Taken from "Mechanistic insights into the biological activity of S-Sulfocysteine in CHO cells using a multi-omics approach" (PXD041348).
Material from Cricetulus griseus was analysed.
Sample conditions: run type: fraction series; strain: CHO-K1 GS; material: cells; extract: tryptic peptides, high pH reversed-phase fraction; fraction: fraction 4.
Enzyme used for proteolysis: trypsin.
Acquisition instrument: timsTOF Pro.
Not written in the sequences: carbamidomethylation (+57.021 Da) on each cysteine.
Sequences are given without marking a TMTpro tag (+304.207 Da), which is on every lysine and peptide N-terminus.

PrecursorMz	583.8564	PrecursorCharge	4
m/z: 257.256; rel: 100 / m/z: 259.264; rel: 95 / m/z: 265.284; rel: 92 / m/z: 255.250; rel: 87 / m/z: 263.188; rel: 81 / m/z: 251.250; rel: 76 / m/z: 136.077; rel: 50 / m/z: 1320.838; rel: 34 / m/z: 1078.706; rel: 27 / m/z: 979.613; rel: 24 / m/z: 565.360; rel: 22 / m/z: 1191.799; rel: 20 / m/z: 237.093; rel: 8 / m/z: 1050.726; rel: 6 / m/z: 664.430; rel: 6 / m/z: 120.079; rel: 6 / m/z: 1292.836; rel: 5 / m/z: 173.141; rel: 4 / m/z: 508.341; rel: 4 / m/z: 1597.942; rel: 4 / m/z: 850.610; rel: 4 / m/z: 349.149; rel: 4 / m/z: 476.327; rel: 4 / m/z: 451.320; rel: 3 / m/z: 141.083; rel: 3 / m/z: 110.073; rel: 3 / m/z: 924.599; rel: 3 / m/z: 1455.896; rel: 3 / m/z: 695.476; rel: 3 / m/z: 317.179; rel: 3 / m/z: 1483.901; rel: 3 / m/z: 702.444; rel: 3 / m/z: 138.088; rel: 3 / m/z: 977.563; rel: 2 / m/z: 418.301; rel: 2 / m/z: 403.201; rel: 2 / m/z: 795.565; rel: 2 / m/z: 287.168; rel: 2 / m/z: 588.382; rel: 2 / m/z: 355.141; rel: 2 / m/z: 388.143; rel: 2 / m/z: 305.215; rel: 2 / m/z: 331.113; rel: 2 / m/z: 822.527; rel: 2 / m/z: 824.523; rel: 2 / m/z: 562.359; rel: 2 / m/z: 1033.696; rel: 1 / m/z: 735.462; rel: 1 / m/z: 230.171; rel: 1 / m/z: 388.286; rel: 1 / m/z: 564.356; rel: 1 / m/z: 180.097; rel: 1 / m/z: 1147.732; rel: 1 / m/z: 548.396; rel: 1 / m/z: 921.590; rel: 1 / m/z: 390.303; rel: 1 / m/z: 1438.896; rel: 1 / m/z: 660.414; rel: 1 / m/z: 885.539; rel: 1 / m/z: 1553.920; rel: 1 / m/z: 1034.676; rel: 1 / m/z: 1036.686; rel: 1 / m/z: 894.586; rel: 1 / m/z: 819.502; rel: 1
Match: LKEVLEYNAVGGK (0.99)
Modifications: only the fixed ones; Molecular formula: C88[13C]21H181N19[15N]6O29; Precursor error: -0.8 ppm; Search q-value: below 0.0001; Measured neutral mass: 2331.396 Da; Stretches of unproven order: E3-V4
Fragment matches: {"Imm-Y": 136.08, "b6": 1320.84, "b4": 1078.71, "y3": 565.36, "b5": 1191.80, "y4": 664.43, "a6": 1292.84, "y2": 508.34, "b8": 1597.94, "b2": 850.61, "int(YNA)": 349.15, "y1": 451.32, "b7": 1483.90, "b1": 418.30, "tag ion": 305.22, "y5": 735.46, "a1": 390.30}